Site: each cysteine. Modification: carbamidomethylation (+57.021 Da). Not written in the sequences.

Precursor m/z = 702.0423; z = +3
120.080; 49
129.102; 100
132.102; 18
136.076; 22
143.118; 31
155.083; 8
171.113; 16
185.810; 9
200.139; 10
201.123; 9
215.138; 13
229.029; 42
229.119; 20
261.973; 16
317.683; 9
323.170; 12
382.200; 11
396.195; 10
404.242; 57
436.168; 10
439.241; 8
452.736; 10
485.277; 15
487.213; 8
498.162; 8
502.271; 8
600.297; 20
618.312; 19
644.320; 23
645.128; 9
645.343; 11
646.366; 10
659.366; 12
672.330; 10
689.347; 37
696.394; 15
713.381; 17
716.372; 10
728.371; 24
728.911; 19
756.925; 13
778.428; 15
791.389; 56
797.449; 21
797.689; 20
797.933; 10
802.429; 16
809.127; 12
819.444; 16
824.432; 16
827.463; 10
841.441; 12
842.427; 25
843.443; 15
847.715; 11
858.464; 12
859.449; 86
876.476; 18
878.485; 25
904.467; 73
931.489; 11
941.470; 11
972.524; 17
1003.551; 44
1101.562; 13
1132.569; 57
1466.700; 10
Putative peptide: KNICQFLVEIGLAKDDQL (99%)
Mods: only the fixed ones; Calculated mass: 2103.1034 Da; Precursor mass error: +0.8 ppm; Matched intensity: 51%; Cleavages seen: 11 of 17; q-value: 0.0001; Source protein: Eukaryotic translation initiation factor 1 (EIF1, P41567); Location: 91-108; Organism: Homo sapiens; Order not fixed by the main ion series: K1-N2, I3-Q5, K14-Q17
Peak annotations: 132.10 -> y(1); 618.31 -> y(5); 689.35 -> y(6); 802.43 -> y(7); 859.45 -> y(8); 972.52 -> y(9); 1101.56 -> y(10); 931.49 -> y(16)++; 644.32 -> b(5); 791.39 -> b(6); 396.20 -> b(6)++; 904.47 -> b(7); 452.74 -> b(7)++; 1003.55 -> b(8); 502.27 -> b(8)++; 1132.57 -> b(9); 600.30 -> y(5)-H2O; 672.33 -> y(6)-NH3; 841.44 -> y(8)-H2O; 842.43 -> y(8)-NH3; 876.48 -> a(7); 143.12 -> int IG-CO; 171.11 -> int IG; 200.14 -> int AK; 201.12 -> int VE-CO; 229.12 -> int VE; 487.21 -> int KDDQ; 120.08 -> F immonium

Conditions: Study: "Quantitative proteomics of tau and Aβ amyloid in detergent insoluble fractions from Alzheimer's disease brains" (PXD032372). The biological material was derived from Homo sapiens. Proteins were digested with Lys-N. MS instrument: Orbitrap Eclipse | fragmentation: HCD.